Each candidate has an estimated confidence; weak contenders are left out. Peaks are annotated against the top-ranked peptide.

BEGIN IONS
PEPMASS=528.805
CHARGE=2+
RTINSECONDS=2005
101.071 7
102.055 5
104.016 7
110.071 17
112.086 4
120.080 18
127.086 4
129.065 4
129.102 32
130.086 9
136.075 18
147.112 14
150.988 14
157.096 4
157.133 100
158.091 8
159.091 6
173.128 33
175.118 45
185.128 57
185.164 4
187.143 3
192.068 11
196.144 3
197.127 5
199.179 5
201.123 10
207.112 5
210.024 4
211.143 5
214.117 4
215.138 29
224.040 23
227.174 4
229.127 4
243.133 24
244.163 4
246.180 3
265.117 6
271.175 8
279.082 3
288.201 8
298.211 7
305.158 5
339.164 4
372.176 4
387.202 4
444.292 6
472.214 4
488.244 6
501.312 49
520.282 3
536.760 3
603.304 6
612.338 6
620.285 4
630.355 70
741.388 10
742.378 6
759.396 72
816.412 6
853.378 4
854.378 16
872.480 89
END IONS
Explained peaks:
175.118: y1 +R
288.201: y2 +I
444.292: y4 +GV
501.312: y5 +G
630.355: y6 +E
759.396: y7 +E
872.480: y8 +L
185.128: b2 +AI
298.211: b3 +L
158.091: y1-NH3
271.175: y2-NH3
612.338: y6-H2O
741.388: y7-H2O
157.133: a2
129.102: int(GV-CO)
157.096: int(GV)
199.179: int(IL-CO)
214.117: int(GGV)
215.138: int(LE-CO)
227.174: int(IL)
243.133: int(LE)
372.176: int(LEE)
102.055: imm. E
112.086: imm. R-NH3
Peptide: AILEEGGVIR
Est. probability: 99%
Modifications: none
Molecular formula: C46H81N13O15
Calculated monoisotopic mass: 1055.5975 Da
Matched intensity: 67%
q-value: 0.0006
Observed mass: 1055.595 Da
Residues whose order the peaks leave open: A1-I2, G7-V8

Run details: Proteins were subjected to digestion with trypsin. Spectrometer: Q Exactive HF.